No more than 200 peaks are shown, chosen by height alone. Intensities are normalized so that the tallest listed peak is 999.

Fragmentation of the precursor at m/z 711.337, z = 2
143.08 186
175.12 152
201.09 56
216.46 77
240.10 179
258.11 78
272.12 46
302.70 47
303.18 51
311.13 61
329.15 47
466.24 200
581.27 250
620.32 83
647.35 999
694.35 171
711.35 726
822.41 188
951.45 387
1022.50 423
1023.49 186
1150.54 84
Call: AAEQAEQIDYQR
Reliability: very high, 99%
Also possible: n/a
Modifications: none
Chemical formula: C59H92N18O23
Calculated mass: 1420.6583 Da
Share of listed intensity explained: 59%
Bond coverage: 10 of 11
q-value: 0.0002
Measured neutral mass: 1420.659 Da
Interpreted peaks: 1022.50 y8+, 951.45 y7+, 581.27 y4+, 466.24 y3+, 822.41 y6+, 1023.49 y8+ M+1, 143.08 b2+, 240.10 internal EQ-H2O, 694.35 y5+, 175.12 y1+, 1150.54 y9+, 258.11 internal EQ, 311.13 internal AEQ-H2O, 201.09 internal AE, 303.18 y2+, 329.15 internal AEQ, 272.12 b3+

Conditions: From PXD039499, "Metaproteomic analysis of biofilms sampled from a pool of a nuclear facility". Experimental condition: organism: biofilm bacterial community (Sphingomonas, Caulobacter, Acidovorax); material: biofilm scraped from pool wall; setting: storage pool for radioactive materials in a nuclear facility. Proteins were cut into peptides with trypsin. Instrument: Q Exactive HF.